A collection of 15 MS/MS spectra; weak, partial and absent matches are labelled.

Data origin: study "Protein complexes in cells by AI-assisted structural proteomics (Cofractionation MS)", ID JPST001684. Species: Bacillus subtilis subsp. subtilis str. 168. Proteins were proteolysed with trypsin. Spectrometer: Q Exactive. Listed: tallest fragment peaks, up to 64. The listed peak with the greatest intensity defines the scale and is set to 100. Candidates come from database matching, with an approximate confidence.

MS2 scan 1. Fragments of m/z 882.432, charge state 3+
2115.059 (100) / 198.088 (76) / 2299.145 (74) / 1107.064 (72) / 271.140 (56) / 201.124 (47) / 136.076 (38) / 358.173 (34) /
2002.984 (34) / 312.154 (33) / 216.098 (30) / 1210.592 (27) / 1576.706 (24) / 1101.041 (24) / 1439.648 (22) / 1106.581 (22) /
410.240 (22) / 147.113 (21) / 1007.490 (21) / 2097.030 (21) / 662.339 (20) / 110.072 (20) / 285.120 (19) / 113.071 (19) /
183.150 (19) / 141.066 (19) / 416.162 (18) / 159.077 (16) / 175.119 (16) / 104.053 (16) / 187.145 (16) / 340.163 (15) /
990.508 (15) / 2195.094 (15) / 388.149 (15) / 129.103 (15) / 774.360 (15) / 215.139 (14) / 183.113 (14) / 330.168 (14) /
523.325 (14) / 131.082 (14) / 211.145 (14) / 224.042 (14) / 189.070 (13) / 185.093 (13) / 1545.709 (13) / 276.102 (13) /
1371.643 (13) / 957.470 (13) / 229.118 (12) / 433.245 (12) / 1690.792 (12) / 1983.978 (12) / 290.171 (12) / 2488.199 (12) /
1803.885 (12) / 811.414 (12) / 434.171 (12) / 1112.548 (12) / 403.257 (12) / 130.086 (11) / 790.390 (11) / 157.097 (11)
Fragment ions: 147.113: y(1) +K; 290.171: y(2) +E[Methyl]; 403.257: y(3) +I; 662.339: y(6) +GSD; 790.390: y(7) +Q; 990.508: y(9) +TV; 1210.592: y(11) +GY; 1439.648: y(13) +DN; 1576.706: y(14) +H; 2115.059: y(19); 1106.581: y(20)^2+ +P; 2299.145: y(21) +S; 159.077: b(2) +GT; 216.098: b(3) +G; 434.171: b(5) +MS; 1983.978: b(19); 129.103: y(1)-18; 130.086: y(1)-17; 957.470: y(17)-17^2+; 2097.030: y(19)-18; 2195.094: y(20)-17; 141.066: b(2)-18; 198.088: b(3)-18; 416.162: b(5)-18; 131.082: a(2); 157.097: SP-28 internal; 183.113: TV-18 internal; 183.150: PL-28 internal; 185.093: SP internal; 189.070: GM internal; 201.124: TV internal; 211.145: PL internal; 229.118: DI internal; 276.102: GMS internal; 388.149: QGSD internal; 410.240: PLAQ internal; 523.325: PLAQI internal; 104.053: immonium M; 110.072: immonium H; 136.076: immonium Y
Sequence: GTGMSPLAQILHDNGYTVQGSDIE[Methyl]K (90%)
Molecular formula: C113H181N31O40S
Cleavages seen: 14 of 24
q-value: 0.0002
Order taken from the database: G1-T2, L7-L11, D13-N14, G15-Y16, T17-V18, G20-D22

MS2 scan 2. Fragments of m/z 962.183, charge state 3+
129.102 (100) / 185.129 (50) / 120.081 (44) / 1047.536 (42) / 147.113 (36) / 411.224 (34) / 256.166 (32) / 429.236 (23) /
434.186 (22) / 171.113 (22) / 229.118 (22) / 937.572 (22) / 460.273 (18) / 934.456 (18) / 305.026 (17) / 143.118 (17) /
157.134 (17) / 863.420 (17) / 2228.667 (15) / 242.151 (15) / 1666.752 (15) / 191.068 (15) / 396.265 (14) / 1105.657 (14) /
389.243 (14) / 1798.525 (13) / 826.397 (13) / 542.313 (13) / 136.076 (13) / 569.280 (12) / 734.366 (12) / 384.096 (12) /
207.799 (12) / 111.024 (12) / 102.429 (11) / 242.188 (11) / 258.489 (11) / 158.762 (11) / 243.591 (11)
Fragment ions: 147.113: y(1) +K; 389.243: y(3) +VE[Methyl]; 460.273: y(4) +A; 734.366: y(6) +E[Methyl]M; 863.420: y(7) +E; 934.456: y(8) +A; 1047.536: y(9) +L; 229.118: b(2) +ID; 429.236: b(4) +LS; 542.313: b(5) +L; 937.572: b(9); 1105.657: b(11) +PA; 129.102: y(1)-18; 411.224: b(4)-18; 242.151: AAV internal; 120.081: immonium F
Sequence: IDLSLKPGLPAFQDTAAVLAEE[Methyl]MAVE[Methyl]K (35%); else IDLSLKPGLPAFQDTAAVLAE[Methyl]EMAVE[Methyl]K (5%)
The peaks do not settle the modification site.

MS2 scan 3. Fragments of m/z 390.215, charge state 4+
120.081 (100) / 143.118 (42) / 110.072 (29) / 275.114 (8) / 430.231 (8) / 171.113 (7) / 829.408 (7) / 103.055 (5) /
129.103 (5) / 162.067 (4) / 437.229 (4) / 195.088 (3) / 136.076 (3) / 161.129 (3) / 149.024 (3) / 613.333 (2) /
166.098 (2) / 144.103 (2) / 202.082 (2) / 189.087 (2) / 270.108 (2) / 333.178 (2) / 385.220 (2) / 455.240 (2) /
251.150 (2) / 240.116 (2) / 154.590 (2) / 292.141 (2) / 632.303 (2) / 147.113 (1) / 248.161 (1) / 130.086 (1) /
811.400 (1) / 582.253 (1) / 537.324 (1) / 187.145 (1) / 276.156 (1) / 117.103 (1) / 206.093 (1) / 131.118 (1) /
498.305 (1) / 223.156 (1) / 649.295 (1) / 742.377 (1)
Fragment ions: none made
Sequence: unknown

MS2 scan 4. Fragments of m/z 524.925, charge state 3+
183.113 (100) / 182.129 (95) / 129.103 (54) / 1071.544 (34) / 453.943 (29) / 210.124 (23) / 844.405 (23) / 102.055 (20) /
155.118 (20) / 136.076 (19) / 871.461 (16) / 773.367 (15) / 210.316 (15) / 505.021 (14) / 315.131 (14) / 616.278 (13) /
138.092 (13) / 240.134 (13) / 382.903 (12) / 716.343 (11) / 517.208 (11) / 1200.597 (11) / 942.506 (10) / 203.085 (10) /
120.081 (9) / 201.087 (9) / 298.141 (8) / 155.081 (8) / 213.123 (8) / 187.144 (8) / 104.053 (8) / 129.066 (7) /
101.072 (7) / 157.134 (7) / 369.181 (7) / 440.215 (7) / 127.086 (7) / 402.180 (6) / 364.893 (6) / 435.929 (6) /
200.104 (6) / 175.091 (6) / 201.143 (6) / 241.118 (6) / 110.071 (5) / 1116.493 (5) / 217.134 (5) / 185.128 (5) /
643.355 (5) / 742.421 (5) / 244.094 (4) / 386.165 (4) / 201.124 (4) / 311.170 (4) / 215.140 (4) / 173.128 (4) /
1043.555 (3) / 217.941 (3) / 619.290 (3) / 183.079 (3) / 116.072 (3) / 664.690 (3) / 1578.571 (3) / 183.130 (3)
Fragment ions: 619.290: y(5); 716.343: y(6) +P; 773.367: y(7) +G; 844.405: y(8) +A; 203.085: b(2) +MA; 402.180: b(4) +AQ; 517.208: b(5) +D; 616.278: b(6) +V; 129.103: y(1)-18; 175.091: a(2); 101.072: immonium Q; 102.055: immonium E; 104.053: immonium M
Sequence: MAAQDVLAGPE[Methyl]AEEK (15%); else MAAQDVLAGPEAE[Methyl]EK (15%); else MAAQDVLAGPEAEE[Methyl]K (15%)
The peaks do not settle the modification site.

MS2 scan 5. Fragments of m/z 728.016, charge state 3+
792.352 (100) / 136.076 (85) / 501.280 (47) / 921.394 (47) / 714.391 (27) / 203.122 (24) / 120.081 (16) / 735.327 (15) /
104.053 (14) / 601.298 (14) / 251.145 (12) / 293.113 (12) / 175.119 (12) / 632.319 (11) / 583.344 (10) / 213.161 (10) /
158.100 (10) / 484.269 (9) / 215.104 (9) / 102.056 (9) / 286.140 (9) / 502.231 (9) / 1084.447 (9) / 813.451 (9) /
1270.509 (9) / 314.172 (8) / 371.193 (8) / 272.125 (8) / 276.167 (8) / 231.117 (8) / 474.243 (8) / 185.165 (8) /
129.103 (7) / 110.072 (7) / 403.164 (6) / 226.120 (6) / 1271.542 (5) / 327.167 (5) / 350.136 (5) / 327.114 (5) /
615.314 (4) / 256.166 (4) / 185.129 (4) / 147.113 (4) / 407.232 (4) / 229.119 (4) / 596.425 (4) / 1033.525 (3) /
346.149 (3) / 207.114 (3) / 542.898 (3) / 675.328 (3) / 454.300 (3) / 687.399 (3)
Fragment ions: 175.119: y(1) +R; 276.167: y(2) +T; 501.280: y(4) +PQ; 251.145: y(4)^2+; 632.319: y(5) +M; 735.327: y(6) +C; 792.352: y(7) +G; 921.394: y(8) +E; 1084.447: y(9) +Y; 1270.509: y(11) +DA; 231.117: b(2) +MV; 346.149: b(3) +D; 403.164: b(4) +G; 502.231: b(5) +V; 601.298: b(6) +V; 714.391: b(7) +L; 813.451: b(8) +V; 203.122: a(2); 185.165: VL-28 internal; 213.161: VL internal; 215.104: VD internal; 226.120: PQ internal; 256.166: GVV internal; 272.125: VDG internal; 286.140: VDA internal; 293.113: YE internal; 314.172: VVD internal; 327.167: PQT internal; 350.136: DAY internal; 371.193: VDGV internal; 102.056: immonium E; 104.053: immonium M; 136.076: immonium Y
Sequence: MVDGVVLVVDAYEGCMPQTR (90%)

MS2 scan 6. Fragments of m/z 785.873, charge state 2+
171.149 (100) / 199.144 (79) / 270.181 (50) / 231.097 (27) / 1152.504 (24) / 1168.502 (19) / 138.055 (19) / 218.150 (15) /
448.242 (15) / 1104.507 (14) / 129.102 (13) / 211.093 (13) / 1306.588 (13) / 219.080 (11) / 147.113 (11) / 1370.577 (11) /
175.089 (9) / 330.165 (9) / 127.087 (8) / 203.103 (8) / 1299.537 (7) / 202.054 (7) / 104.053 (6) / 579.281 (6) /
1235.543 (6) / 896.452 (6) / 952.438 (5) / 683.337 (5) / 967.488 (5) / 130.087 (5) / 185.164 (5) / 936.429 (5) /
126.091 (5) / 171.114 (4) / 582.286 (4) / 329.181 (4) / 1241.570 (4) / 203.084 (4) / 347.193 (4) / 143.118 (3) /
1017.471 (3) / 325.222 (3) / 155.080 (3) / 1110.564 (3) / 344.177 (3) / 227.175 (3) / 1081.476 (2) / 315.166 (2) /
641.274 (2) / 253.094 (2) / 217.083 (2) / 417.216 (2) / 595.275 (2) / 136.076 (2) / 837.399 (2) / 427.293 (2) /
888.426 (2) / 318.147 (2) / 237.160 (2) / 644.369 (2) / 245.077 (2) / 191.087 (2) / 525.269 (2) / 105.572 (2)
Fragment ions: 147.113: y(1) +K; 525.269: y(5); 582.286: y(6) +G; 683.337: y(7) +T; 896.452: y(9) +NV; 967.488: y(10) +A; 1110.564: y(11) +E[Methyl]; 1241.570: y(12) +M; 231.097: b(2) +TE; 330.165: b(3) +V; 888.426: b(8); 129.102: y(1)-18; 130.087: y(1)-17; 203.103: a(2); 104.053: immonium M; 136.076: immonium Y
Sequence: TEVME[Methyl]ANVTGTGGYK (80%)

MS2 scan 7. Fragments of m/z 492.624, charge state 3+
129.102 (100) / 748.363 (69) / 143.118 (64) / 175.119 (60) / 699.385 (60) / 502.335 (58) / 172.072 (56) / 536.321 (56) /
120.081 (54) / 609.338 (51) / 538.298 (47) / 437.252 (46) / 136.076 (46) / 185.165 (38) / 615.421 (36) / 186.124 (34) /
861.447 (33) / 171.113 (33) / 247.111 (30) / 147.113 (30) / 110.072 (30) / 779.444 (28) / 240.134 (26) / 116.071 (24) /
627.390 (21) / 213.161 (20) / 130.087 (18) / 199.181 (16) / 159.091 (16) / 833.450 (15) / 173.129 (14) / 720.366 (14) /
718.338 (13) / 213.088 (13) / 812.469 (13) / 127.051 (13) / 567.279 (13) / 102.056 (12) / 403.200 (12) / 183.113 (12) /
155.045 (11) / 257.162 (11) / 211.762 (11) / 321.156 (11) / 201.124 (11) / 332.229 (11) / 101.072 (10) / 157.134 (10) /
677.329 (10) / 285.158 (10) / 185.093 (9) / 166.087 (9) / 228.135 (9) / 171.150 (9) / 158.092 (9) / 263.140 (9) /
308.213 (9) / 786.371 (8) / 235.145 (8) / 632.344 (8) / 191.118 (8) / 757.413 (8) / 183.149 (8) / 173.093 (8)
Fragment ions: 147.113: y(1) +K; 332.229: y(3) +GK; 502.335: y(5) +GL; 615.421: y(6) +L; 308.213: y(6)^2+; 677.329: b(5); 748.363: b(6) +A; 861.447: b(7) +I; 129.102: y(1)-18; 130.087: y(1)-17; 116.071: a(1); 720.366: a(6); 833.450: a(7); 228.135: GLG internal; 102.056: immonium E; 120.081: immonium F
Sequence: E[Methyl]RFETAILGLGKK (30%); else ERFE[Methyl]TAILGLGKK (30%); else ER[Methyl]FETAILGLGKK (25%)
The peaks do not settle the modification site.

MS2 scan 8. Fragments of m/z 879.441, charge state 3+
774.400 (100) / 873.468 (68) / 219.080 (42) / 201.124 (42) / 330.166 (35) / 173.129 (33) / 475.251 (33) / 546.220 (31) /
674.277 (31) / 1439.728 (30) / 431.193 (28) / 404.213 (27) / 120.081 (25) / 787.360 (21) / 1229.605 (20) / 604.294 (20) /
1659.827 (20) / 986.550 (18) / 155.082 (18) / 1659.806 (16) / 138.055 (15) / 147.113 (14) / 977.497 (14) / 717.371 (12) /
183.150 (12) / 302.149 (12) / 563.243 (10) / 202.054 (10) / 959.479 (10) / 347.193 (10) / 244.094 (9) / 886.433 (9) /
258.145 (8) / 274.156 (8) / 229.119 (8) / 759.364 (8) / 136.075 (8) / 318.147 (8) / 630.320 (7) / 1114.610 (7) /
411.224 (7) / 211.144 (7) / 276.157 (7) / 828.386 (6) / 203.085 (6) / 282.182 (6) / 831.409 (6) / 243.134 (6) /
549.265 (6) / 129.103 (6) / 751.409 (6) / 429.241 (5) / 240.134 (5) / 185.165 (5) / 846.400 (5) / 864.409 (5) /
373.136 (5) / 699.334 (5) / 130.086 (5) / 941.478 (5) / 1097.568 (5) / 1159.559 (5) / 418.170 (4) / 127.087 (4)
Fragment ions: 147.113: y(1) +K; 276.157: y(2) +E; 347.193: y(3) +A; 404.213: y(4) +G; 475.251: y(5) +A; 604.294: y(6) +E; 717.371: y(7) +L; 774.400: y(8) +G; 873.468: y(9) +V; 986.550: y(10) +L; 1114.610: y(11) +Q; 1659.827: y(16); 201.124: b(2) +SL; 330.166: b(3) +E; 864.409: b(9); 977.497: b(10) +I; 129.103: y(1)-18; 130.086: y(1)-17; 258.145: y(2)-18; 411.224: b(4)-18; 699.334: b(8)-18; 846.400: b(9)-18; 959.479: b(10)-18; 173.129: a(2); 127.087: PG-28 internal; 155.082: PG internal; 183.150: IP-28 internal; 211.144: IP internal; 229.119: EV internal; 243.134: LE internal; 244.094: DQ internal; 302.149: PGF internal; 373.136: EDQ internal; 431.193: PGFE internal; 546.220: PGFED internal; 674.277: PGFEDQ internal; 120.081: immonium F
Sequence: SLEVGSGSFIPGFEDQLVGLEAGAEK (99%)
Molecular formula: C117H182N28O41
Cleavages seen: 15 of 25
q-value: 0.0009
Cleavage: one end was not made by the enzyme
Order taken from the database: S1-L2, V4-F9, P11-D15

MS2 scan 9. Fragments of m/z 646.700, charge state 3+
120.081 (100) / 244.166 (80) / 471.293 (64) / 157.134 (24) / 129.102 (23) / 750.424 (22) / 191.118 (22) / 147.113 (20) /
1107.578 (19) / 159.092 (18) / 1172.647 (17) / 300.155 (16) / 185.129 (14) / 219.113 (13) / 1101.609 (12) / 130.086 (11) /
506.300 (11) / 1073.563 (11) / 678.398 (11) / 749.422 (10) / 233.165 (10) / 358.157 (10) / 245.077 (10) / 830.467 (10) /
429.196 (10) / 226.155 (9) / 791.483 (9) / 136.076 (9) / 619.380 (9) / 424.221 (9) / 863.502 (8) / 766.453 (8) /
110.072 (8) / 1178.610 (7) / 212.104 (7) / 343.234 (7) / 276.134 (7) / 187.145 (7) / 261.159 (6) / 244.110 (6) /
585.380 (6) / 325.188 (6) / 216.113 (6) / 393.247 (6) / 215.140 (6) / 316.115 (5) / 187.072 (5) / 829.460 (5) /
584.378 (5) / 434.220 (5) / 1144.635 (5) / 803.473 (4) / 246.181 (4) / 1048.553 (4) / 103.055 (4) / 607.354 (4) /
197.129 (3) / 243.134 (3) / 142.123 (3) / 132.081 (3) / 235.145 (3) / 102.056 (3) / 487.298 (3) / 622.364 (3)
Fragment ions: 147.113: y(1) +K; 244.166: y(2) +P; 343.234: y(3) +V; 506.300: y(4) +Y; 619.380: y(5) +L; 766.453: y(6) +F; 1048.553: y(10); 215.140: b(2) +LT; 607.354: b(6); 678.398: b(7) +A; 791.483: b(8) +L; 1101.609: b(12); 1172.647: b(13) +A; 129.102: y(1)-18; 130.086: y(1)-17; 226.155: y(2)-18; 749.422: y(6)-17; 197.129: b(2)-18; 187.145: a(2); 157.134: AL-28 internal; 185.129: AL internal; 191.118: AF-28 internal; 219.113: AF internal; 233.165: FL-28 internal; 261.159: FL internal; 276.134: GAF internal; 110.072: immonium H; 120.081: immonium F; 136.076: immonium Y
Sequence: LTALHAALVN[Ammonia-loss]GGAFLYVPK (70%)

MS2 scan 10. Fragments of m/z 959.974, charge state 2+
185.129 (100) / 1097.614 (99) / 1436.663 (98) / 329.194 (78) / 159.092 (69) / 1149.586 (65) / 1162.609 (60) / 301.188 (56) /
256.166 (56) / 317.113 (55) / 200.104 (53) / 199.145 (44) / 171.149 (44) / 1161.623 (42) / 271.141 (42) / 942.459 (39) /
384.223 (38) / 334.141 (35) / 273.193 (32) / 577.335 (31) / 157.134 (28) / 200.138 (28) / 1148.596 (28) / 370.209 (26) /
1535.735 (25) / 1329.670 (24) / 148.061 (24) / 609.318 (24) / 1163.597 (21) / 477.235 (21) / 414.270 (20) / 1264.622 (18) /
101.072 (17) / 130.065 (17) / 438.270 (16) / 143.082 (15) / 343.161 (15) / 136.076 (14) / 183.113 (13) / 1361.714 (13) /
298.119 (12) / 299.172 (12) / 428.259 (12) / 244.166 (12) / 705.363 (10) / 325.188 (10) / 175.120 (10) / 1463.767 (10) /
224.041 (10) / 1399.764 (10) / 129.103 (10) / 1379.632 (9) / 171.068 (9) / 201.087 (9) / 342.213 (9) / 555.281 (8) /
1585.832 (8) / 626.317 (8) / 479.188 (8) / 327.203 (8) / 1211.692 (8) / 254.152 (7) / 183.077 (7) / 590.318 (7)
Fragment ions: none made
Sequence: no confident match

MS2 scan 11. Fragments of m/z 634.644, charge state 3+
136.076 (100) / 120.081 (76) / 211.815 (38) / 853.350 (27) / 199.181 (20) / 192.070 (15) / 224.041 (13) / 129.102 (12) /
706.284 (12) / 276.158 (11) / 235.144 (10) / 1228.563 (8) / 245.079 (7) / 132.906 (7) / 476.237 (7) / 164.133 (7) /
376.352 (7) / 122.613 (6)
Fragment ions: none made
Sequence: no peptide assigned

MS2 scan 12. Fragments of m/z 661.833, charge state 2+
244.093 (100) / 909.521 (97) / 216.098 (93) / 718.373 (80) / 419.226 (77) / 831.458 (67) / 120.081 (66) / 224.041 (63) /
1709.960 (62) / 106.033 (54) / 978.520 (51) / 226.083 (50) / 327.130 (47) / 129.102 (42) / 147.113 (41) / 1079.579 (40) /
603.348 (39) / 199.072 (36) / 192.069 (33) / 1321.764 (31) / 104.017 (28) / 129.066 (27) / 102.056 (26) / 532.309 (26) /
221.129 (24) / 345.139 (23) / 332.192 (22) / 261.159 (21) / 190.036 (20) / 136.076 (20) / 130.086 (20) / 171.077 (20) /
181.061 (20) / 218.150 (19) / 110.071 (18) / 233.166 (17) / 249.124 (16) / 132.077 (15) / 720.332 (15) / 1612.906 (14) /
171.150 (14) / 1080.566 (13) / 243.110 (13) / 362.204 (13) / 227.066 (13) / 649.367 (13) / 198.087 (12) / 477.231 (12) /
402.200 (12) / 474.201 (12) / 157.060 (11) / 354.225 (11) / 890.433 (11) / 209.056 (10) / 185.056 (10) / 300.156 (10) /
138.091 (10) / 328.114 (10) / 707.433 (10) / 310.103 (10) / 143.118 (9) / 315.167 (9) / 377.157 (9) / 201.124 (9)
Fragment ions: 147.113: y(1) +K; 218.150: y(2) +A; 332.192: y(3) +N; 419.226: y(4) +S; 532.309: y(5) +I; 603.348: y(6) +A; 718.373: y(7) +D; 831.458: y(8) +L; 978.520: y(9) +F; 1079.579: y(10) +T; 244.093: b(2) +N[Deamidated]Q; 345.139: b(3) +T; 129.102: y(1)-18; 130.086: y(1)-17; 201.124: y(2)-17; 315.167: y(3)-17; 402.200: y(4)-17; 226.083: b(2)-18; 227.066: b(2)-17; 327.130: b(3)-18; 328.114: b(3)-17; 474.201: b(4)-18; 216.098: a(2); 221.129: TF-28 internal; 233.166: FL-28 internal; 249.124: TF internal; 261.159: FL internal; 300.156: LDA internal; 120.081: immonium F
Sequence: N[Deamidated]QTFLDAISNAK (90%); else NQ[Deamidated]TFLDAISNAK (10%)
The peaks do not settle the modification site.
Molecular formula: C57H91N15O21
Cleavages seen: 10 of 11
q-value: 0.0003
Order taken from the database: N1-Q2

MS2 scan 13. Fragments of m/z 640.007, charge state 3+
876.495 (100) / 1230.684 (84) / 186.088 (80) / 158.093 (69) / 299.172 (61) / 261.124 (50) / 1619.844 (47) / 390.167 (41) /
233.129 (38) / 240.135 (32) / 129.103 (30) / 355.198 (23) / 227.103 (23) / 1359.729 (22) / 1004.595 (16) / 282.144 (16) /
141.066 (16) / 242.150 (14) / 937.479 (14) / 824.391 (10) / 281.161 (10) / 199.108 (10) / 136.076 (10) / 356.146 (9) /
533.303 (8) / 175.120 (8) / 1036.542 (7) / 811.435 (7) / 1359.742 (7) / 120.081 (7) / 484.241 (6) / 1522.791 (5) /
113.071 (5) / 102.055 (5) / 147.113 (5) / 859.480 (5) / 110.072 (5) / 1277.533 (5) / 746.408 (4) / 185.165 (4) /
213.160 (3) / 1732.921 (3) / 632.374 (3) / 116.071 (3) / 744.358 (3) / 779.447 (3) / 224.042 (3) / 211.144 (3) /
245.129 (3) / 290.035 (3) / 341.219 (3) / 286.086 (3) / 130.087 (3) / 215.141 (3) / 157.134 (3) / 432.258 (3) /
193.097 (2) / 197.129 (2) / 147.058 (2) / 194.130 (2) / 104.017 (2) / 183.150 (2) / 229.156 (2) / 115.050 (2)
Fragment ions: none made
Sequence: not identified

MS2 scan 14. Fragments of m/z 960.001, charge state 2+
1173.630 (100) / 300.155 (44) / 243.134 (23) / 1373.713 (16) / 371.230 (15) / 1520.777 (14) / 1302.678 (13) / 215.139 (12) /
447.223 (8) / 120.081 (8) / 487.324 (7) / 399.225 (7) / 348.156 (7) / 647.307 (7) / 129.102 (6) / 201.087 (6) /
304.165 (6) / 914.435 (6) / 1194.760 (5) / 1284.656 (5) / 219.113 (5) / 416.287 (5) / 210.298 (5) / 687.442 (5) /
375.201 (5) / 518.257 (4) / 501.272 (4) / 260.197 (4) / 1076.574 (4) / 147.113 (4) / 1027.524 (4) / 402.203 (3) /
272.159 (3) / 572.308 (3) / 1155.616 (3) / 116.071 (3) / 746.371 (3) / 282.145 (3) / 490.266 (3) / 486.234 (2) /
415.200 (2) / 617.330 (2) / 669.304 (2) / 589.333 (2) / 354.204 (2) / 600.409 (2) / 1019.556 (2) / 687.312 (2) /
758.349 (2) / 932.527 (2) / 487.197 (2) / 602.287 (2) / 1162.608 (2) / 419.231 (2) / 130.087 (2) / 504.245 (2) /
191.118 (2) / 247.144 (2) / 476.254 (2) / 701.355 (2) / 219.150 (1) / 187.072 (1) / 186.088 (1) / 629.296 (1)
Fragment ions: 147.113: y(1) +K; 260.197: y(2) +L; 416.287: y(4) +GV; 487.324: y(5) +A; 600.409: y(6) +I; 687.442: y(7) +S; 932.527: y(9) +C[+71.0371]A; 1019.556: y(10) +S; 1076.574: y(11) +G; 1173.630: y(12) +P; 1302.678: y(13) +E; 1373.713: y(14) +A; 1520.777: y(15) +F; 243.134: b(2) +VE[+14.0157]; 300.155: b(3) +G; 399.225: b(4) +V; 617.330: b(6) +FA; 746.371: b(7) +E; 129.102: y(1)-18; 130.087: y(1)-17; 501.272: y(10)-18^2+; 1155.616: y(12)-18; 1284.656: y(13)-18; 282.145: b(3)-18; 215.139: a(2); 272.159: a(3); 371.230: a(4); 589.333: a(6); 191.118: FA-28 internal; 201.087: E[+14.0157]G internal; 219.113: FA internal; 219.150: VF-28 internal; 247.144: VF internal; 304.165: GVF internal; 348.156: FAE internal; 375.201: GVFA internal; 447.223: E[+14.0157]GVF internal; 487.197: PGSC[+71.0371]A internal; 120.081: immonium F
Sequence: VE[+14.0157]GVFAEPGSC[+71.0371]ASIAGVLK (40%)

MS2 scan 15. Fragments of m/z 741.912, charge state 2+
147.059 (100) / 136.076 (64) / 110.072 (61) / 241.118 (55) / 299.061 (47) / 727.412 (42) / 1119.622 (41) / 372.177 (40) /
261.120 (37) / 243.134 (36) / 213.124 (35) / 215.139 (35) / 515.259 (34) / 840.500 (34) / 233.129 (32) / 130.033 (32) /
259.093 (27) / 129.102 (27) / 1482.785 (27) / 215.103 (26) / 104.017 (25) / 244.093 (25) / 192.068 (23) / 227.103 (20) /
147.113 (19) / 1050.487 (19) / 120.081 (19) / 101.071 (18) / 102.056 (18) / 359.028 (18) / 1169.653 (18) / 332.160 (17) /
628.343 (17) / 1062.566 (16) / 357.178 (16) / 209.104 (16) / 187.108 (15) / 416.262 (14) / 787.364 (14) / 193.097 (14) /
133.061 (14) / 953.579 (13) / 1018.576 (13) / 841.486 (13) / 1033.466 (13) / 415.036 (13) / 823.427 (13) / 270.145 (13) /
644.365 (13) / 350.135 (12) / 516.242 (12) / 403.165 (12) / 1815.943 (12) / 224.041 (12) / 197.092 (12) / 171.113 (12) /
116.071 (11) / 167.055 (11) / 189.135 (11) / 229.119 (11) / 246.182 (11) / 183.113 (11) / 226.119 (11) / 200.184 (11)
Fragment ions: 189.135: y(1) +R[Methyl]; 515.259: y(4) +PND; 628.343: y(5) +I; 727.412: y(6) +V; 840.500: y(7) +I; 953.579: y(8) +L; 1169.653: y(10) +DT; 215.103: b(2) +E[Methyl]A; 197.092: b(2)-18; 116.071: a(1); 187.108: a(2)
Sequence: E[Methyl]AVDTLIVIPNDR[Methyl] (75%); else E[Methyl]AVDTLIVIPND[Methyl]R (10%)
The peaks do not settle the modification site.